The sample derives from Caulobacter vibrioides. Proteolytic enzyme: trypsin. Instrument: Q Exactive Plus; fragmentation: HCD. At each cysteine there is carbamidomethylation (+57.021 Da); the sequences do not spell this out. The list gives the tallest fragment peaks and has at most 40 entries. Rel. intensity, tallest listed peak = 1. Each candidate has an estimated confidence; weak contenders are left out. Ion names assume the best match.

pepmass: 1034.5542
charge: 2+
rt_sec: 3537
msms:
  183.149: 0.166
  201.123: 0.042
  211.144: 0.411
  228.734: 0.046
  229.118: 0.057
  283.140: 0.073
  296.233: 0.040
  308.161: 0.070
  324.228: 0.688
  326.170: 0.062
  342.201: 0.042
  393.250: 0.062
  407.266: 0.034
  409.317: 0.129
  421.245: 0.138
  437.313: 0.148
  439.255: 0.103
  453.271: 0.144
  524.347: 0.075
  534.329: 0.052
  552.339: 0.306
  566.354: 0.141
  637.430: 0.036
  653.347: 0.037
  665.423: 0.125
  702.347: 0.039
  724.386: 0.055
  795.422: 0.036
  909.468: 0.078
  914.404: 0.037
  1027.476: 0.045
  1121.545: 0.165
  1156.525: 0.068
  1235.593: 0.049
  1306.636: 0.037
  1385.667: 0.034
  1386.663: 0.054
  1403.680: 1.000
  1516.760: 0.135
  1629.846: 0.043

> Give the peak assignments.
{"y5": 653.35, "y6 +A": 724.39, "y7 +A": 795.42, "y8 +N": 909.47, "y10 +PD": 1121.55, "y11 +N": 1235.59, "y12 +A": 1306.64, "y13 +P": 1403.68, "y13²⁺": 702.35, "y14 +I": 1516.76, "y15 +L": 1629.85, "b2 +EV": 229.12, "b3 +P": 326.17, "b4 +L": 439.26, "b5 +L": 552.34, "b6 +I": 665.42, "y13-H2O": 1385.67, "y13-NH3": 1386.66, "b3-H2O": 308.16, "b4-H2O": 421.25, "b5-H2O": 534.33, "a2": 201.12, "a5": 524.35, "a6": 637.43, "int(PL-CO)": 183.15, "int(PL)": 211.14, "int(PAN)": 283.14, "int(PLL)": 324.23, "int(PLLI)": 437.31}

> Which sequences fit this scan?
EVPLLIPANPDNAAYLETK
Confidence in the match: high

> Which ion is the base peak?
You are looking at y13 at m/z 1403.680, which corresponds to the last 13 residues (PANPDNAAYLETK), charge 1+.

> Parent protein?
Multifunctional fusion protein (ribA, A0A0H3C6U2), residues 370 to 388.